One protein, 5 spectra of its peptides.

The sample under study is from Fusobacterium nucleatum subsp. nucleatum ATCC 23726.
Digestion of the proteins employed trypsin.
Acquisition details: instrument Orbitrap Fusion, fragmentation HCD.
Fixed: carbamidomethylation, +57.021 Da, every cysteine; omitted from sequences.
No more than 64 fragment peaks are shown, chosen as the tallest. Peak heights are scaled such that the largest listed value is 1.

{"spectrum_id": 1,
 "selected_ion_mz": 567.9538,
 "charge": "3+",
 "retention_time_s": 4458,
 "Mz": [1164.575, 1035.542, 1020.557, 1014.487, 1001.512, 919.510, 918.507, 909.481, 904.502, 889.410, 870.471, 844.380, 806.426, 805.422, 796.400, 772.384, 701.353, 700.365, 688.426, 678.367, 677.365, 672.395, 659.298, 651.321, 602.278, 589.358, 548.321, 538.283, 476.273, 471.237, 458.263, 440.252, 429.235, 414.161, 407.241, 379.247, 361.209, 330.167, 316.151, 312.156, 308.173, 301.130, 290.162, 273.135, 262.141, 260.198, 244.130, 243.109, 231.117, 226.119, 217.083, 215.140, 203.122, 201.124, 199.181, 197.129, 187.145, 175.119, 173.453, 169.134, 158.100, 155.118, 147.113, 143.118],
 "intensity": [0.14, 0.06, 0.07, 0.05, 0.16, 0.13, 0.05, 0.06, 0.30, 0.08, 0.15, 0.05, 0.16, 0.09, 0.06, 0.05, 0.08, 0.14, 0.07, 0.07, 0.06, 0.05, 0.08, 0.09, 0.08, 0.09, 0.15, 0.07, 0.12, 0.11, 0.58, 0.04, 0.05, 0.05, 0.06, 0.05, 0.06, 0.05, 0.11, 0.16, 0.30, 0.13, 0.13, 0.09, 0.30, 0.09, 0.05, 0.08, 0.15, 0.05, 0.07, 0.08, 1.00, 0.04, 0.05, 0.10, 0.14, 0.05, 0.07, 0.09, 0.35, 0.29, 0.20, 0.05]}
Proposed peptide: MVGIHYMGINQPVDK (99%)
Peak annotations:
147.113: y1
169.134: PV-CO internal
197.129: PV internal
203.122: a2
226.119: QP internal
231.117: b2
243.109: NQ internal
244.130: y2-H2O
262.141: y2
273.135: HY-CO internal
301.130: HY internal
308.173: GIH internal
312.156: PVD internal
361.209: y3
407.241: VGIH internal
440.252: y4-H2O
458.263: y4
471.237: GIHY internal
538.283: b5
651.321: y11++
700.365: y6
701.353: b6
870.471: y8
889.410: b8
1001.512: y9
1164.575: y10
Likely co-fragmented peptide: ITIQEPYIR (2+, m/z 566.82): y1 175.119, b2 215.140, y4 548.321, y5 677.365, y6 805.422, y7 918.507

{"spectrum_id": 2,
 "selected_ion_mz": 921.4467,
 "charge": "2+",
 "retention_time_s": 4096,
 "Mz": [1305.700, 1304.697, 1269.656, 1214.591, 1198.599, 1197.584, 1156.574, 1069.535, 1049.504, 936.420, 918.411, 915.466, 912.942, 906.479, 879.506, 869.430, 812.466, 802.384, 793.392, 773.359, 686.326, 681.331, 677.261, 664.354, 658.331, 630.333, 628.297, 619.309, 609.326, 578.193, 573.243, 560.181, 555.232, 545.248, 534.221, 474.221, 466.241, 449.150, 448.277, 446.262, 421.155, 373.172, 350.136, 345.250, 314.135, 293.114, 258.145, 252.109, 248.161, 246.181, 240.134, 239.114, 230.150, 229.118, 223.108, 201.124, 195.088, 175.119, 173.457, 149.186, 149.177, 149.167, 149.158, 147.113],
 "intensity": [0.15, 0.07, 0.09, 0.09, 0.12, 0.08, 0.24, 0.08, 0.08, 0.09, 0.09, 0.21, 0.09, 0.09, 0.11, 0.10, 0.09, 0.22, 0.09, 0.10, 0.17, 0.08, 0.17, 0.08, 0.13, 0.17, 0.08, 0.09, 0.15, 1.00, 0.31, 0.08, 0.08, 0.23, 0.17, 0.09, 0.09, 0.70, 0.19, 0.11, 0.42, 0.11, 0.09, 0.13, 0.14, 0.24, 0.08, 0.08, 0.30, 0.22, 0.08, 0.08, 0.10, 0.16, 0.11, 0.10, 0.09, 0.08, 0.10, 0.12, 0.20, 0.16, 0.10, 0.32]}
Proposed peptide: YSAGGHISYIETDSLTK (99%)
Peak annotations:
147.113: y1
223.108: a2
230.150: y2-H2O
248.161: y2
252.109: GGH internal
448.277: y4
545.248: a6
555.232: b6-H2O
573.243: b6
658.331: a7
664.354: y6
686.326: b7
773.359: b8
793.392: y7
906.479: y8
912.942: p-NH3++
918.411: b9-H2O
936.420: b9
1049.504: b10
1069.535: y9
1156.574: y10
1269.656: y11

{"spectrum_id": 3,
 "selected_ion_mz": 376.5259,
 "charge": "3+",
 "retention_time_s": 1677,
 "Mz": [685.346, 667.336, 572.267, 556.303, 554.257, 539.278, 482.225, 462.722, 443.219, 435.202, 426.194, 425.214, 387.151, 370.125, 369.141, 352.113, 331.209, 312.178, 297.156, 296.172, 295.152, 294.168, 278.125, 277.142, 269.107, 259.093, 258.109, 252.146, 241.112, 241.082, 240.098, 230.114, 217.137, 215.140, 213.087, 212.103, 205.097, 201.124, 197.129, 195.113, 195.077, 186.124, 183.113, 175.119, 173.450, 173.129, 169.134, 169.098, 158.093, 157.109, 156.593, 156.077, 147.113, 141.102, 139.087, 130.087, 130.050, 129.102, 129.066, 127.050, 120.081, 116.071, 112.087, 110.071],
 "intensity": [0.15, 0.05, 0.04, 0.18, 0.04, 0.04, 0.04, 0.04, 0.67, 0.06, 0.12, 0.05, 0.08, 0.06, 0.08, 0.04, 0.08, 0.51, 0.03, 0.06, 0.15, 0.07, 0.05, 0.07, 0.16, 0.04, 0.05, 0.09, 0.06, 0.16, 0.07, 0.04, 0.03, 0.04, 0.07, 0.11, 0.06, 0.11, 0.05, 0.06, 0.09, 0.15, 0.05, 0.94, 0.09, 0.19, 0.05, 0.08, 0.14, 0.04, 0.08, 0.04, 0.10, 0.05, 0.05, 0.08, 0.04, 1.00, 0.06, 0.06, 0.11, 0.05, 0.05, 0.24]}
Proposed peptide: GKQEEIMHR (99%)
Peak annotations:
110.071: imm(H)
112.087: imm(R-NH3)
156.593: y2++
157.109: y1-H2O
158.093: y1-NH3
169.098: b2-NH3
175.119: y1
186.124: b2
230.114: QE-CO internal
240.098: QE-H2O internal
241.082: EE-H2O internal
241.112: MH-CO internal
258.109: QE internal
259.093: EE internal
269.107: MH internal
278.125: b5-NH3++
294.168: y2-H2O
295.152: y2-NH3
296.172: b3-H2O
297.156: b3-NH3
312.178: y2
369.141: QEE-H2O internal
387.151: QEE internal
425.214: b4-H2O
462.722: y7-H2O++
539.278: y4-NH3
554.257: b5-H2O
556.303: y4
572.267: b5
667.336: b6-H2O
685.346: b6

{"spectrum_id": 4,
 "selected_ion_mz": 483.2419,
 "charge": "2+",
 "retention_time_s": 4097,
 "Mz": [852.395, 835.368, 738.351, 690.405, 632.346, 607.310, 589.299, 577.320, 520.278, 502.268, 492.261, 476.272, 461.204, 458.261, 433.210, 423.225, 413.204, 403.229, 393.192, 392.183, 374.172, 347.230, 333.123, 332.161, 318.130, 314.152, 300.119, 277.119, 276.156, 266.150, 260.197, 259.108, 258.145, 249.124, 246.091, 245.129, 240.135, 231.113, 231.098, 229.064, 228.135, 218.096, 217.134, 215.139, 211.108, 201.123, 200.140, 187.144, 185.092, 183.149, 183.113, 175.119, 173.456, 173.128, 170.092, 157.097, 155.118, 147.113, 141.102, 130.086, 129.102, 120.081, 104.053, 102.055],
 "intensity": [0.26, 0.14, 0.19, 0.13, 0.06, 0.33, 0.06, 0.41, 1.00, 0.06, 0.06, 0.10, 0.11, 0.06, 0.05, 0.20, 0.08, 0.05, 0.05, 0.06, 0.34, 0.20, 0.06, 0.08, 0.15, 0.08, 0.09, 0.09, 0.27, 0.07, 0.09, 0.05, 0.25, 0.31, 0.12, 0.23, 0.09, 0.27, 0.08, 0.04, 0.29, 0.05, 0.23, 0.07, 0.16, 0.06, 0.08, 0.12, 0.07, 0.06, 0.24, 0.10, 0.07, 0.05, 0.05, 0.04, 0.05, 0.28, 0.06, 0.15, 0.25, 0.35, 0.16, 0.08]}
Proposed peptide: INMSPFEK (99%)
Peak annotations:
102.055: imm(E)
104.053: imm(M)
120.081: imm(F)
129.102: y1-H2O
130.086: y1-NH3
147.113: y1
157.097: SP-CO internal
185.092: SP internal
200.140: a2
211.108: b2-NH3
217.134: PF-CO internal
218.096: NM-CO internal
228.135: b2
245.129: PF internal
246.091: NM internal
258.145: y2-H2O
276.156: y2
314.152: SPF-H2O internal
332.161: SPF internal
333.123: NMS internal
374.172: PFE internal
423.225: y3
461.204: SPFE internal
502.268: y4-H2O
520.278: y4
589.299: y5-H2O
607.310: y5
738.351: y6
835.368: y7-NH3
852.395: y7
Likely co-fragmented peptide: EFITESLK (2+, m/z 483.76): y2 260.197, b2 277.119, y3 347.230, y4 476.272, y5 577.320, y6 690.405

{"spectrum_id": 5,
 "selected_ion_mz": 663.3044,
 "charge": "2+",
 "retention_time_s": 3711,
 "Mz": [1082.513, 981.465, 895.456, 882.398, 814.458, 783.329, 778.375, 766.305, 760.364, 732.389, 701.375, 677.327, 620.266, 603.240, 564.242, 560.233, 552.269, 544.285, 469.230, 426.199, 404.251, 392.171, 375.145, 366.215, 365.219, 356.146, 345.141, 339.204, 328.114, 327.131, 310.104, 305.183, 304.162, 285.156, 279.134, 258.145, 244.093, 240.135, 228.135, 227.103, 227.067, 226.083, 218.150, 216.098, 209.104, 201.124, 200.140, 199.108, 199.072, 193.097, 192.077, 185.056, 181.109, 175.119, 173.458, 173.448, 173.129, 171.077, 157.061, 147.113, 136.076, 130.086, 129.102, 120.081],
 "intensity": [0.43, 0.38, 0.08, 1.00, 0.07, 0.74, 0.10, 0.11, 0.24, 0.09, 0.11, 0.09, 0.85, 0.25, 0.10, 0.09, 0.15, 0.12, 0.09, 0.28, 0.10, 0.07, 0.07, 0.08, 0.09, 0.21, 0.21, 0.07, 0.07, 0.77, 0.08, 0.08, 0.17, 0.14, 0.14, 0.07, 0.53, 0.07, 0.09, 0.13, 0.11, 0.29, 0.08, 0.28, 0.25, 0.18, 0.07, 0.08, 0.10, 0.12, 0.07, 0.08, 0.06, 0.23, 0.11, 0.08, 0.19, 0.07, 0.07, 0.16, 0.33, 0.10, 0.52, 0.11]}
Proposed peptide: NETVVYPMGCR (99%)
Peak annotations:
136.076: imm(Y)
173.129: TV-CO internal
175.119: y1
201.124: TV internal
216.098: a2
226.083: b2-H2O
227.067: b2-NH3
244.093: b2
327.131: b3-H2O
328.114: b3-NH3
345.141: b3
375.145: y3-NH3
392.171: y3
426.199: b4-H2O
603.240: y5-NH3
620.266: y5
766.305: y6-NH3
783.329: y6
882.398: y7
981.465: y8
1082.513: y9

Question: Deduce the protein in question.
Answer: Anaerobic ribonucleoside-triphosphate reductase (nrdD, D5RA83).

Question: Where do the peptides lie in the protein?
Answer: NETVVYPMGCR (398-408), INMSPFEK (604-611), YSAGGHISYIETDSLTK (621-637), MVGIHYMGINQPVDK (651-665), GKQEEIMHR (716-724).

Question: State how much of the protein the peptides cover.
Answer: The protein has 728 residues and they cover 60 of them (8%).